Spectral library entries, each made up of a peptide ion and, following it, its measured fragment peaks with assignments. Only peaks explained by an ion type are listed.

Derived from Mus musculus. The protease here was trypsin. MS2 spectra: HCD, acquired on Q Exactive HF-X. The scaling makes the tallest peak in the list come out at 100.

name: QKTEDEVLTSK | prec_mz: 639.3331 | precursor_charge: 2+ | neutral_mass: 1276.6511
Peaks
Masse 129.102, Int. 96 [y1-H2O]
Masse 130.087, Int. 8 [y1-NH3]
Masse 147.113, Int. 28 [y1]
Masse 216.135, Int. 9 [y2-H2O]
Masse 234.145, Int. 42 [y2]
Masse 239.150, Int. 52 [b2-H2O]
Masse 240.134, Int. 55 [b2-NH3]
Masse 335.193, Int. 43 [y3]
Masse 341.182, Int. 10 [b3-NH3]
Masse 358.203, Int. 5 [b3]
Masse 448.276, Int. 22 [y4]
Masse 470.225, Int. 7 [b4-NH3]
Masse 547.347, Int. 11 [y5]
Masse 575.309, Int. 10 [y10++]
Masse 584.261, Int. 5 [b5-H2O]
Masse 585.252, Int. 7 [b5-NH3]
Masse 630.328, Int. 85 [precursor-H2O++]
Masse 630.825, Int. 100 [precursor-NH3++]
Masse 713.302, Int. 3 [b6-H2O]
Masse 714.288, Int. 3 [b6-NH3]
Masse 791.415, Int. 19 [y7]
Masse 812.365, Int. 5 [b7-H2O]
Masse 813.357, Int. 5 [b7-NH3]
Masse 830.385, Int. 2 [b7]
Masse 920.454, Int. 16 [y8]
Masse 926.455, Int. 6 [b8-NH3]
Masse 1003.490, Int. 6 [y9-H2O]
Masse 1021.504, Int. 54 [y9]
Masse 1114.511, Int. 2 [b10-NH3]
Masse 1131.543, Int. 2 [b10]
$$$$
Conf.: 99%

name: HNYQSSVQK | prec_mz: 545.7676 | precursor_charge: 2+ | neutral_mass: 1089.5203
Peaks
Masse 84.045, Int. 11 [imm(Q-NH3)]
Masse 84.082, Int. 28 [imm(K-NH3)]
Masse 101.072, Int. 21 [imm(Q)]
Masse 110.072, Int. 100 [imm(H)]
Masse 129.103, Int. 55 [y1-H2O]
Masse 130.087, Int. 17 [y1-NH3]
Masse 147.113, Int. 35 [y1]
Masse 252.110, Int. 28 [b2]
Masse 258.145, Int. 22 [y2-NH3]
Masse 350.144, Int. 5 [b6-H2O++]
Masse 397.160, Int. 6 [b3-H2O]
Masse 415.171, Int. 4 [b3]
Masse 461.270, Int. 5 [y4]
Masse 612.249, Int. 3 [b5-H2O]
Masse 630.252, Int. 3 [b5]
Masse 676.366, Int. 3 [y6]
Masse 699.271, Int. 9 [b6-H2O]
Masse 717.288, Int. 8 [b6]
Masse 798.342, Int. 11 [b7-H2O]
Masse 816.355, Int. 4 [b7]
Masse 839.431, Int. 12 [y7]
Masse 944.411, Int. 6 [b8]
Masse 953.468, Int. 15 [y8]
$$$$
Conf.: 99%

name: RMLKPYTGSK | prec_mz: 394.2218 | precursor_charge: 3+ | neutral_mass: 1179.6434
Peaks
Masse 84.081, Int. 63 [imm(K-NH3)]
Masse 86.097, Int. 31 [imm(L/I)]
Masse 129.102, Int. 100 [y1-H2O]
Masse 130.087, Int. 20 [y1-NH3]
Masse 147.113, Int. 26 [y1]
Masse 326.669, Int. 16 [y6++]
Masse 373.239, Int. 22 [a3]
Masse 392.215, Int. 17 [y4]
Masse 401.234, Int. 18 [b3]
Masse 529.329, Int. 23 [b4]
Masse 555.276, Int. 15 [y5]
Masse 634.318, Int. 4 [y6-H2O]
Masse 652.330, Int. 17 [y6]
$$$$
Conf.: 99%

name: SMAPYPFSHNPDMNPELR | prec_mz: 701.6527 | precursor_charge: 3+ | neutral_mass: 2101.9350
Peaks
Masse 175.119, Int. 100 [y1]
Masse 191.085, Int. 66 [a2]
Masse 219.080, Int. 70 [b2]
Masse 288.203, Int. 18 [y2]
Masse 469.219, Int. 8 [internal PFSH]
Masse 777.360, Int. 96 [y13++]
Masse 907.418, Int. 27 [y15++]
Masse 971.462, Int. 76 [y8]
Masse 1085.501, Int. 22 [y9]
Masse 1309.582, Int. 7 [y11]
Masse 1456.661, Int. 5 [y12]
Masse 1553.701, Int. 6 [y13]
$$$$
Conf.: 99%